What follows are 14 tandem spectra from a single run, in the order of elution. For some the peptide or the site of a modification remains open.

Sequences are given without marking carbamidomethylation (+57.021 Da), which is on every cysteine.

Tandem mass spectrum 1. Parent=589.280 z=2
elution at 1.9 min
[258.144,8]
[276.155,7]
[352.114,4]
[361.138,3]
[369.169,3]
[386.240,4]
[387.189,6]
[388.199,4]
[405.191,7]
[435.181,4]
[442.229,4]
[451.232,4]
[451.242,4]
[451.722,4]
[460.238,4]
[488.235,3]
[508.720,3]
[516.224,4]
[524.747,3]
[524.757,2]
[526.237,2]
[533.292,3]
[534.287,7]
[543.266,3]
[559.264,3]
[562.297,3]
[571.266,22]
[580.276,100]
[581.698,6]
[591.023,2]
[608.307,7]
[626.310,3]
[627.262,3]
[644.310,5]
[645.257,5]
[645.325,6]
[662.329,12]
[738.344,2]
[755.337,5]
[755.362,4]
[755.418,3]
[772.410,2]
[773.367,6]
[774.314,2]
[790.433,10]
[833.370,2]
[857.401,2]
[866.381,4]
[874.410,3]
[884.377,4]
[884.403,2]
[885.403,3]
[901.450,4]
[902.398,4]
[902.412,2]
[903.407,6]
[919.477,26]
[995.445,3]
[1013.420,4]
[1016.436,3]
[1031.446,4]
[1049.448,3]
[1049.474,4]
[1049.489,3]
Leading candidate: EEEKEKEEK [0.99]
Calculated monoisotopic mass: 1176.5510 Da
Explained intensity: 59%
Assigned peaks: 276.155 y2 | 405.191 y3 | 533.292 y4 | 662.329 y5 | 790.433 y6 | 919.477 y7 | 460.238 y7^2 | 524.757 y8^2 | 516.224 b4 | 773.367 b6 | 387.189 b6^2 | 902.412 b7 | 1031.446 b8 | 258.144 y2-H2O | 772.410 y6-H2O | 901.450 y7-H2O | 451.232 y7-H2O^2 | 451.722 y7-NH3^2 | 627.262 b5-H2O | 755.362 b6-H2O | 884.403 b7-H2O | 488.235 a4 | 874.410 a7 | 580.276 p-H2O^2 | 386.240 KEK internal

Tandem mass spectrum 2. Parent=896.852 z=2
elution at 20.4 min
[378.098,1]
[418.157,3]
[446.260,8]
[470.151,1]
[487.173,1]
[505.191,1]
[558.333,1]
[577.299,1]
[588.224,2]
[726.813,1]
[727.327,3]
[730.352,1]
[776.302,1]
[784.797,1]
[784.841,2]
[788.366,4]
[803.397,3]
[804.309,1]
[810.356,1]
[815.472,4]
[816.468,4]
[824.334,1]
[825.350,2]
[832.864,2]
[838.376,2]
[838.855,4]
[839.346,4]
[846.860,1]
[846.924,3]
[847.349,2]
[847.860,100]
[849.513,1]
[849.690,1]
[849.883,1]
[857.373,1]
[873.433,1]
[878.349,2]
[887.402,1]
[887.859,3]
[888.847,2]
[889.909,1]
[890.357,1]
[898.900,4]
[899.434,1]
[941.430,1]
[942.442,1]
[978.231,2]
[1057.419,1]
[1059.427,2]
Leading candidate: no reliable match

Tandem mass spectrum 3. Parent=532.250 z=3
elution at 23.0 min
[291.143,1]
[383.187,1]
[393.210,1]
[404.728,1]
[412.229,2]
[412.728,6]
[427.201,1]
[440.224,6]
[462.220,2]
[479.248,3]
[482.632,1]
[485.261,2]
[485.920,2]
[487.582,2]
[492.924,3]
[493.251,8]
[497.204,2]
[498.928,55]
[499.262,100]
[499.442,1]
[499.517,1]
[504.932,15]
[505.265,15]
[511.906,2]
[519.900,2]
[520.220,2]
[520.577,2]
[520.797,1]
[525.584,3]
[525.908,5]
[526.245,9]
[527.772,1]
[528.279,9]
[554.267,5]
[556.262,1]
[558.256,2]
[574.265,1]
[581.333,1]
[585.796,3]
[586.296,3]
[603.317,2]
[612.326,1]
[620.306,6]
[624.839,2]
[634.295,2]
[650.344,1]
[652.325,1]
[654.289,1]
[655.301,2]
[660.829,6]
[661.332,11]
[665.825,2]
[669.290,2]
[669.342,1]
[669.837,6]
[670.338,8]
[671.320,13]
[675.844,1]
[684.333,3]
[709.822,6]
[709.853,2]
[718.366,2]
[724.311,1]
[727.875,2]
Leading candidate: no confident match

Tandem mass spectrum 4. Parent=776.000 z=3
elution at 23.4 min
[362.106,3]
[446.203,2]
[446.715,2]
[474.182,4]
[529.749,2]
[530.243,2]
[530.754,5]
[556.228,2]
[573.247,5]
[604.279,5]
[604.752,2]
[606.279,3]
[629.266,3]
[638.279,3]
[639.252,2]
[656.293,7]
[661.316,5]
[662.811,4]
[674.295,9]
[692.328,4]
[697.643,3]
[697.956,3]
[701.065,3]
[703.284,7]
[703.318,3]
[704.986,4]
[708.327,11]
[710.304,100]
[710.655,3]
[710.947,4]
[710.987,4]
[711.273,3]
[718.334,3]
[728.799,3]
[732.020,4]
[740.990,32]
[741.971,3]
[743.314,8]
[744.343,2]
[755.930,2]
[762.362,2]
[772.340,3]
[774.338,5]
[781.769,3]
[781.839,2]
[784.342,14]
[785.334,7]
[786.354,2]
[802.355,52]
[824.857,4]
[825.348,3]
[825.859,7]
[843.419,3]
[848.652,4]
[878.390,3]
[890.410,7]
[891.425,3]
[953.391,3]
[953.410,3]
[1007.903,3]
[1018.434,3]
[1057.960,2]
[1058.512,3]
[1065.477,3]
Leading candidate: unassigned

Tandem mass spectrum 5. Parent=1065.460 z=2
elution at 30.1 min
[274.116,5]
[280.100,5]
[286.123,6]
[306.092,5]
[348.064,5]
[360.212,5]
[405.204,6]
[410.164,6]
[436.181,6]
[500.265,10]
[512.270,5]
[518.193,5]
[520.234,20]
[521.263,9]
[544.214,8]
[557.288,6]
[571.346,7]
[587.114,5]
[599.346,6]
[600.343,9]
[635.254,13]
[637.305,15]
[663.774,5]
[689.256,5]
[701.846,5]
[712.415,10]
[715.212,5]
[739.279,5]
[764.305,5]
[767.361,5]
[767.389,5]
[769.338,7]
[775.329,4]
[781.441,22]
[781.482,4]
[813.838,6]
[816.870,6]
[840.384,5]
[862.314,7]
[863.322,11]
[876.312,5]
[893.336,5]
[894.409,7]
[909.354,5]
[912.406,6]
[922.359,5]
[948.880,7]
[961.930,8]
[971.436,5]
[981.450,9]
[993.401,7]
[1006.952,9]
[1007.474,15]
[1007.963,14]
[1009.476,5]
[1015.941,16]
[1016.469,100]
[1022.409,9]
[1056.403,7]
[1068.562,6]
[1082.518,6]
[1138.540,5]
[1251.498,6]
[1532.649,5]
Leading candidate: no reliable match

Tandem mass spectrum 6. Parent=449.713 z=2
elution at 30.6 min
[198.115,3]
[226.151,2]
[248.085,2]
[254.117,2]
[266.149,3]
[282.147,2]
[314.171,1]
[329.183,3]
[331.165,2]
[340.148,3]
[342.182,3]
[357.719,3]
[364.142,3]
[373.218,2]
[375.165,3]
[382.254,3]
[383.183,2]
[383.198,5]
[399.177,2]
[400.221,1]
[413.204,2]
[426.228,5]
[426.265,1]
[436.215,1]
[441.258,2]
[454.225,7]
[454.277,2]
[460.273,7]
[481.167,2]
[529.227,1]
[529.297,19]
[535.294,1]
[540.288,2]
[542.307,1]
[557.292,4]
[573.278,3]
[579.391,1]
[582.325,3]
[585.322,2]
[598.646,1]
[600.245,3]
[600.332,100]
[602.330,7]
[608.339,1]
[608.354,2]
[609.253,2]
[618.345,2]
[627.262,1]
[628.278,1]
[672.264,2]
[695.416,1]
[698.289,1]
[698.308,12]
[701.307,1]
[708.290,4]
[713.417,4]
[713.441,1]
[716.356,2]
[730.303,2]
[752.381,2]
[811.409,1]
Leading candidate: SLAS[Phospho]IEAK [0.75]
Assigned peaks: 460.273 y4 | 698.308 y6 | 811.409 y7 | 329.183 y3-H2O | 529.297 y5-H3PO4 | 609.253 y5-H2O | 600.332 y6-H3PO4 | 713.417 y7-H3PO4 | 314.171 IEA internal | 481.167 AS[Phospho]IE internal

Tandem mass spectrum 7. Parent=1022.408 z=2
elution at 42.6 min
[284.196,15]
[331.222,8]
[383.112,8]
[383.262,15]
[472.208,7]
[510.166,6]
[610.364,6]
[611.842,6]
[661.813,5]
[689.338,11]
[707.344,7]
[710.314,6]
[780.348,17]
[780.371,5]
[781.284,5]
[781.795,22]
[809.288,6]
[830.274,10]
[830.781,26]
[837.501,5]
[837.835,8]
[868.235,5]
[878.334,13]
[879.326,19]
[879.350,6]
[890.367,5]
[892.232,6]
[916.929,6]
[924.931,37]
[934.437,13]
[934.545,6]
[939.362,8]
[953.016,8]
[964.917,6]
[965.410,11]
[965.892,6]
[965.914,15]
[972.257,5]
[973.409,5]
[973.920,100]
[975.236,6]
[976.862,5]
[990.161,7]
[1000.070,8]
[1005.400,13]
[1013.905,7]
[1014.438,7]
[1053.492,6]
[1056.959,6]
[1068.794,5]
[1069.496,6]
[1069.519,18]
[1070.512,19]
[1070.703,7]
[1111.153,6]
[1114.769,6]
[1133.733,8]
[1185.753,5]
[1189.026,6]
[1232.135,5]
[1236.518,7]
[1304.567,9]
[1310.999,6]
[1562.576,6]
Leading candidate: no confident match

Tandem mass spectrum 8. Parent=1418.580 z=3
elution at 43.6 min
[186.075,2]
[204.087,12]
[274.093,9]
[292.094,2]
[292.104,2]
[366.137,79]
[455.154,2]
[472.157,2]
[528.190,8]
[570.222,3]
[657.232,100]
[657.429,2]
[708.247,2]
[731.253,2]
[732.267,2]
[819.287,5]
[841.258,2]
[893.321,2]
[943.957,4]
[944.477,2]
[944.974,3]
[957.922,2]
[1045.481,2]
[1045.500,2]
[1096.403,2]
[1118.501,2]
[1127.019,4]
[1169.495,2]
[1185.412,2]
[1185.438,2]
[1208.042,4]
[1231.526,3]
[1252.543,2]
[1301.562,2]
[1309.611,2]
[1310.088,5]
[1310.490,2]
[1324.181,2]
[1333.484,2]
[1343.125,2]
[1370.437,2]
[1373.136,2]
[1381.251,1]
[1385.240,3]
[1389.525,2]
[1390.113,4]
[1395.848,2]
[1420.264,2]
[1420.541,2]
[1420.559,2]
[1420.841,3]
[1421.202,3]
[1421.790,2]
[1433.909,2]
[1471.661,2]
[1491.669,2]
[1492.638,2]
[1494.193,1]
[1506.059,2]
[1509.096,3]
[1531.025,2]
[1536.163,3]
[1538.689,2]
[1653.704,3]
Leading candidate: unknown

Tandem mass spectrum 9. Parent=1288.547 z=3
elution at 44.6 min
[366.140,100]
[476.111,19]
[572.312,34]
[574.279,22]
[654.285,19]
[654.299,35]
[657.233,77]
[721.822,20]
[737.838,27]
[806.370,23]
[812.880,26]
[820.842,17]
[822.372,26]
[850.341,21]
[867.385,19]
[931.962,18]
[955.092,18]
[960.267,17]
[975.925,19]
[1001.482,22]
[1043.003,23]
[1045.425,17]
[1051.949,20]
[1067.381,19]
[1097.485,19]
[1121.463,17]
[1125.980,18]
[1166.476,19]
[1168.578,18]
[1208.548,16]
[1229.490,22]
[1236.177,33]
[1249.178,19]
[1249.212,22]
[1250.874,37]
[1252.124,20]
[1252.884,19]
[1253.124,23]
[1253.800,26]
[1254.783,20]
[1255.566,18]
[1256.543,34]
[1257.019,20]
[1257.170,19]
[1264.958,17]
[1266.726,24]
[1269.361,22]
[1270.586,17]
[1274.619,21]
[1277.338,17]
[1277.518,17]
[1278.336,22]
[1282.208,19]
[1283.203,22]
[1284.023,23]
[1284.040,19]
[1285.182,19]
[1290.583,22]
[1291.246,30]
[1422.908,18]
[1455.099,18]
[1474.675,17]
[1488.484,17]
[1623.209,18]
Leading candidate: no peptide assigned

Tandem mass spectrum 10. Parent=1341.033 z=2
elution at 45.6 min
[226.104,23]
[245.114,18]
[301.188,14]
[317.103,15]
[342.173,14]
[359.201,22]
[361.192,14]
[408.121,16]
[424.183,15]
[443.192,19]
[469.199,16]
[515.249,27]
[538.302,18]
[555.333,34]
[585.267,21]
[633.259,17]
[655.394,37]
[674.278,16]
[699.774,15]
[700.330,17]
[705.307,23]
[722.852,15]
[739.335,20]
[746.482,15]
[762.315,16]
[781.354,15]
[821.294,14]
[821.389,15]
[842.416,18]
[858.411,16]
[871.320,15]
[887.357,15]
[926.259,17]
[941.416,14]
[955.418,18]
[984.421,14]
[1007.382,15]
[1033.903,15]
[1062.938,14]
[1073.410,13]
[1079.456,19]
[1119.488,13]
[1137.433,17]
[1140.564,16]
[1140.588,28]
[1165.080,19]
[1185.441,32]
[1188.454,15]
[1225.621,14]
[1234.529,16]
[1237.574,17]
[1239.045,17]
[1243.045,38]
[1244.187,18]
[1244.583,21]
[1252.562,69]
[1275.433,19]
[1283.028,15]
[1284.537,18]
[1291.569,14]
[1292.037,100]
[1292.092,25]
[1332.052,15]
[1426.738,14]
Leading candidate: unknown

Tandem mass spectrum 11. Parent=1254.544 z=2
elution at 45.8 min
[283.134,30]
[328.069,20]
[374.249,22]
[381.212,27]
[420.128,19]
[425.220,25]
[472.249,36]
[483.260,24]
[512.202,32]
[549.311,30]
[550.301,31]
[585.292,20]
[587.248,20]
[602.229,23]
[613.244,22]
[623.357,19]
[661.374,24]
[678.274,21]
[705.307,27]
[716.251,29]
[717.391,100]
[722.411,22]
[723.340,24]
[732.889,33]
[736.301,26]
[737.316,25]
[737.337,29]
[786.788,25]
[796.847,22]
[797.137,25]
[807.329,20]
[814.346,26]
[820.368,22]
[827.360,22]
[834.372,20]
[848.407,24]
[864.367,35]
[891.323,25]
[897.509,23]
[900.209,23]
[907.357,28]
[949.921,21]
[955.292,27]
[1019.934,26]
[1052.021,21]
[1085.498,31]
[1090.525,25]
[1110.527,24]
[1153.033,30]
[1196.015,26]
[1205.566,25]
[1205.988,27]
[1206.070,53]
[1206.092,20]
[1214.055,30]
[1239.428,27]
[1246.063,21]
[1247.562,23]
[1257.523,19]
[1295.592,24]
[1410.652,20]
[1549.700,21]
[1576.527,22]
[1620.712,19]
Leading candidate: no reliable match

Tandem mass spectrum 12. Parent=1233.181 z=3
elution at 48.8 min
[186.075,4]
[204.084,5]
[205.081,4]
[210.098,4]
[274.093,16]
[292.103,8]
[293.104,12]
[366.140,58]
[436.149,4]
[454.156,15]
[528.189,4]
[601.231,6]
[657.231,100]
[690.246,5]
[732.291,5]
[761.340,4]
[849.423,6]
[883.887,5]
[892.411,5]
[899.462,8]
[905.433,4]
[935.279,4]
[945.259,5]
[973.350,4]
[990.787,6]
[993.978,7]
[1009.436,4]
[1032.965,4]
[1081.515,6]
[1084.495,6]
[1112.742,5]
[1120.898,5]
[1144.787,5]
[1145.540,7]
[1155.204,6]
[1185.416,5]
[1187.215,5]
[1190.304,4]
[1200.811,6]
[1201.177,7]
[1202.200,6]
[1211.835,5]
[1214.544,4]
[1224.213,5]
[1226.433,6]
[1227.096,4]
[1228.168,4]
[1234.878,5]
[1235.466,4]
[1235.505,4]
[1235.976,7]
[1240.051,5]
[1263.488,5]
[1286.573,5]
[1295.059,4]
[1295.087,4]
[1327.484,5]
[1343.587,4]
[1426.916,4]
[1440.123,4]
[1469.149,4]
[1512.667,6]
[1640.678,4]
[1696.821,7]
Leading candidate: no confident match

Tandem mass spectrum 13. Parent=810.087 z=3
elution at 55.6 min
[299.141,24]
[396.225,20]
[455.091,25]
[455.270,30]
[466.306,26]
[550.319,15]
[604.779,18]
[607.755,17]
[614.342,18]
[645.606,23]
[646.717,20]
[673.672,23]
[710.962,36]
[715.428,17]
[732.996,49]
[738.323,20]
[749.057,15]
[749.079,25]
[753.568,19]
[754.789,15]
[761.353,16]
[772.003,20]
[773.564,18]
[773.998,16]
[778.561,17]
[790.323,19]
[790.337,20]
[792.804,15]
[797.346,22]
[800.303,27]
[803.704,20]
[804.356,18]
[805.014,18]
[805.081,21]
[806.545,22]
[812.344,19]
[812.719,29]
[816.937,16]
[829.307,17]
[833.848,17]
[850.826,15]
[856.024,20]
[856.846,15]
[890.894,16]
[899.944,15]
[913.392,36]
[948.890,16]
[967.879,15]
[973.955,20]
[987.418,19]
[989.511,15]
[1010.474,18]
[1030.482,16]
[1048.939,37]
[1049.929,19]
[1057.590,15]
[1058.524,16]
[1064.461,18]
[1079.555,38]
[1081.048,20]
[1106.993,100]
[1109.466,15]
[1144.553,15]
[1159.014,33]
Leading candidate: unidentified

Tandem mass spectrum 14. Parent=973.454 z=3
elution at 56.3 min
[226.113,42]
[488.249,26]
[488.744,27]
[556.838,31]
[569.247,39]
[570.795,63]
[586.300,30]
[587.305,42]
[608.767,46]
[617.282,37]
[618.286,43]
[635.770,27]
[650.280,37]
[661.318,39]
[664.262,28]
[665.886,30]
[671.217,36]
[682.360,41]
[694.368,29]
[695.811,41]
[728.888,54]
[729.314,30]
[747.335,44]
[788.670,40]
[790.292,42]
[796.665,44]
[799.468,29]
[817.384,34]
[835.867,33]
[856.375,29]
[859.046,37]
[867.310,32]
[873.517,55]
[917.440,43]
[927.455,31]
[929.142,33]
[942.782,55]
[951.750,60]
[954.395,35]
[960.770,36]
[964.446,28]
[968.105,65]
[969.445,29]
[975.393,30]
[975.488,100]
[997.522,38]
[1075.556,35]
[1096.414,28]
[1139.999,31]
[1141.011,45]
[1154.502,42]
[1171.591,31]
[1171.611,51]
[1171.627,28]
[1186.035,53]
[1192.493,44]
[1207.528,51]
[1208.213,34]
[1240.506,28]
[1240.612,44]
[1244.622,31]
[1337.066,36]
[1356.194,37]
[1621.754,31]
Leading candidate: unidentified

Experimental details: Sample species: Homo sapiens. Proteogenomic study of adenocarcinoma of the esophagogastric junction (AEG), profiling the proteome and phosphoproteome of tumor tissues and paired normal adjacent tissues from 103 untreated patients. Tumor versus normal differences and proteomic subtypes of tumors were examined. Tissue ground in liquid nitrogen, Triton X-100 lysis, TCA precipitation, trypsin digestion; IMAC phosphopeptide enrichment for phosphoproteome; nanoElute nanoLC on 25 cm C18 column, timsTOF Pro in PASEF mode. Proteins were cut into peptides with trypsin.